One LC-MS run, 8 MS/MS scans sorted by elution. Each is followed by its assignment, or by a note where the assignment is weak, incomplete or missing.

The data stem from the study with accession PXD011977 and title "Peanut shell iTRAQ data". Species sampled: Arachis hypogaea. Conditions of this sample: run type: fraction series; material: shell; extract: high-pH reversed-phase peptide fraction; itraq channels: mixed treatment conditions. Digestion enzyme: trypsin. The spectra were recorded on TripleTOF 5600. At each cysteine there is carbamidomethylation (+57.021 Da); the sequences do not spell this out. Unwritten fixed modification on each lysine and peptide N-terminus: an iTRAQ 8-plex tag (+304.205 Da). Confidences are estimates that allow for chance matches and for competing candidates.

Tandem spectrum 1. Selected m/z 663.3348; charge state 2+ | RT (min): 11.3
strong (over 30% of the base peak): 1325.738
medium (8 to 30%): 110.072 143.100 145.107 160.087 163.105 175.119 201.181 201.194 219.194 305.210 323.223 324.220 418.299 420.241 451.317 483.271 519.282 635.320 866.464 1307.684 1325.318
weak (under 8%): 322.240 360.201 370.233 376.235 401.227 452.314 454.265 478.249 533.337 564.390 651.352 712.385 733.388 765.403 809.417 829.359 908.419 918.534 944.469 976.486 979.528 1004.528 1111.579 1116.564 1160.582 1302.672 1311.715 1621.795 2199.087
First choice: not identified

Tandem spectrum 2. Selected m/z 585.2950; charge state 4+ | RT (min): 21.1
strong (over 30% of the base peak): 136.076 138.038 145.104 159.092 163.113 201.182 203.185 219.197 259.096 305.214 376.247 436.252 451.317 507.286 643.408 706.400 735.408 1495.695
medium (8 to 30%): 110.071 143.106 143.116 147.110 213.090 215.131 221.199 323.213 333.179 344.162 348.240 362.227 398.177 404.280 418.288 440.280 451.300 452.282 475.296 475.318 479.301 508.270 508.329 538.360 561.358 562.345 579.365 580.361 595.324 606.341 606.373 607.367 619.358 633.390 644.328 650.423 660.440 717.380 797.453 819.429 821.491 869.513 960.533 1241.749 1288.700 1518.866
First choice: MAAGASSFYCIPQAGAK
Confidence: highly likely, 90%
Fragment assignments:
y1 +K: 451.317
y3 +GA: 579.365
y4 +A: 650.423
b1 +M: 436.252
b2 +A: 507.286
b5 +AGA: 706.400
y3-H2O: 561.358
y3-NH3: 562.345
y4-NH3: 633.390
a2: 479.301
int(SFY): 398.177
Y immonium: 136.076
intact tag: 305.214

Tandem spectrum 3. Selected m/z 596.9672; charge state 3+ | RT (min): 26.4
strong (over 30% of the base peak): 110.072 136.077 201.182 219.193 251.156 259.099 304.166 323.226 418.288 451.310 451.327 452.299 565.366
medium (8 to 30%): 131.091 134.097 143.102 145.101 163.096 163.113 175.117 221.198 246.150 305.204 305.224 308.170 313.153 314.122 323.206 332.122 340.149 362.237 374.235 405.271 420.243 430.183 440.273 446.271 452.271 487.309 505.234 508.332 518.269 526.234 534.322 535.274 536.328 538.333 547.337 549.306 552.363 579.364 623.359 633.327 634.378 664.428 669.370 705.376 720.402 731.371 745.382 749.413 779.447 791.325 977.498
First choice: unknown

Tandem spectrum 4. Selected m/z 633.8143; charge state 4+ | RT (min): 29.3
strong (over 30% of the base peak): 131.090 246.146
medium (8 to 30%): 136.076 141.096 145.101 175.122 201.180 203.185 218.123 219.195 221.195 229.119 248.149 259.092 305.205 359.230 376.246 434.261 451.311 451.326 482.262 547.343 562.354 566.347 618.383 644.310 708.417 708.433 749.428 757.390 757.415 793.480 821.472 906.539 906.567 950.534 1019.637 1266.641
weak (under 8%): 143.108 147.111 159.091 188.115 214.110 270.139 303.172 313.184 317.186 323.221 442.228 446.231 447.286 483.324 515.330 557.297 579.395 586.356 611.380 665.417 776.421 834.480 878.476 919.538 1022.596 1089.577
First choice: no confident match

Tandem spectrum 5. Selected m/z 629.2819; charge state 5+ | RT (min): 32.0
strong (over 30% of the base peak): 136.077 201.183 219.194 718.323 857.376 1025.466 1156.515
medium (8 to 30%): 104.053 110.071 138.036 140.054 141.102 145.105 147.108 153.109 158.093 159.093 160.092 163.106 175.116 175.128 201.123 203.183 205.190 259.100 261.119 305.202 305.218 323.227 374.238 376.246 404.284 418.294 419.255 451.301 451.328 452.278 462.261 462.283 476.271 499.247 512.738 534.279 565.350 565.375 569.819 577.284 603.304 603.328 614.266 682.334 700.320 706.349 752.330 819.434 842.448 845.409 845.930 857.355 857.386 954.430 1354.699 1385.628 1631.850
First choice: no reliable match

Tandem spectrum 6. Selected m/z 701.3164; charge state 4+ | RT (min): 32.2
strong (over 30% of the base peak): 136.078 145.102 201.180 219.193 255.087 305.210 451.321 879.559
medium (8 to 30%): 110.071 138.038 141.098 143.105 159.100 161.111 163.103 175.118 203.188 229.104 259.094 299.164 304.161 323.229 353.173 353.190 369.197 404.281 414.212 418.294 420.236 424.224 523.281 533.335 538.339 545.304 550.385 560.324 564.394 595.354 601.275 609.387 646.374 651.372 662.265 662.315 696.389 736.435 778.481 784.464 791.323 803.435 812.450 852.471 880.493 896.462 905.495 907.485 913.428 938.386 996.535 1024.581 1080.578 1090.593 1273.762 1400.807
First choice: not identified

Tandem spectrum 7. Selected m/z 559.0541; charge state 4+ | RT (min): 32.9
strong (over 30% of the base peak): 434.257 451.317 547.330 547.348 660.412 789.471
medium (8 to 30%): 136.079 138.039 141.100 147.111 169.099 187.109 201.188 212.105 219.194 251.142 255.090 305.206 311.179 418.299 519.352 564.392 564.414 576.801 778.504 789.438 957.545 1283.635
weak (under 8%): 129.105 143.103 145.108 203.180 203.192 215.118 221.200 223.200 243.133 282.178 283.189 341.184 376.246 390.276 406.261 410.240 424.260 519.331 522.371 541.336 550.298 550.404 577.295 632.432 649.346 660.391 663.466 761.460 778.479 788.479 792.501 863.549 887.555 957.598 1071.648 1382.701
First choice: no peptide assigned

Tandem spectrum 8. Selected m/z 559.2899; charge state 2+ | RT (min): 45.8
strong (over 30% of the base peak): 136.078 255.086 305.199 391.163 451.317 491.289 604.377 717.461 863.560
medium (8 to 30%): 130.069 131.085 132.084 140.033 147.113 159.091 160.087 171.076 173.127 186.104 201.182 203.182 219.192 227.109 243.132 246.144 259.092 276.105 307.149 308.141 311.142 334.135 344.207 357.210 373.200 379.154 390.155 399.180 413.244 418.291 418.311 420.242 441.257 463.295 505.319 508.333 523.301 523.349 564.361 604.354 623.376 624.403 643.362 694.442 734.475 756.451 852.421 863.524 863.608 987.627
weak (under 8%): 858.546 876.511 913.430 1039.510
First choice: none found